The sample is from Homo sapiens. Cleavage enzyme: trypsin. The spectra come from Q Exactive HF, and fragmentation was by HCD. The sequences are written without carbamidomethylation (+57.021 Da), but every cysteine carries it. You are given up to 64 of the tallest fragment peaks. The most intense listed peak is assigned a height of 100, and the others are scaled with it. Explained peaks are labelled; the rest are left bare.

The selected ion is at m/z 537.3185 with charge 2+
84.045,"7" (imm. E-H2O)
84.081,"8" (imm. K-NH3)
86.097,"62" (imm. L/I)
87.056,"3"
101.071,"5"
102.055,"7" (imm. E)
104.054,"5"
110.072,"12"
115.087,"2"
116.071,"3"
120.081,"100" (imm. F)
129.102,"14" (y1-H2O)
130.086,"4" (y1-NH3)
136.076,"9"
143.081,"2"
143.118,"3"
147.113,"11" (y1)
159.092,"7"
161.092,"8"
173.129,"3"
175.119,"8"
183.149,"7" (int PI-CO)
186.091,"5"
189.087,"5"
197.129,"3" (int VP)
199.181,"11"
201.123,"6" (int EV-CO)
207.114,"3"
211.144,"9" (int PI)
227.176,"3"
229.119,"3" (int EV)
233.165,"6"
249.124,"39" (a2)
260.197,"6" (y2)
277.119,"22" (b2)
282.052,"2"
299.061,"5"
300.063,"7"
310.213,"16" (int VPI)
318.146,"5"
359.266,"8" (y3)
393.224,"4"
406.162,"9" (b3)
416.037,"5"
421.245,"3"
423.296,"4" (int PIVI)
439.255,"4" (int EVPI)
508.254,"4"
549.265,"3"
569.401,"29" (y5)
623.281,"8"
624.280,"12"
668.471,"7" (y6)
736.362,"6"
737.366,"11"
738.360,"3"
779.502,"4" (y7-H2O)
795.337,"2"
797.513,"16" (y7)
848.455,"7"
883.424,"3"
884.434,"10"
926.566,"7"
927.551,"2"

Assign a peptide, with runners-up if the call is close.
  FEEVPIVIK (0.99)

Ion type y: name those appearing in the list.
y1, y2, y3, y5, y6 and y7.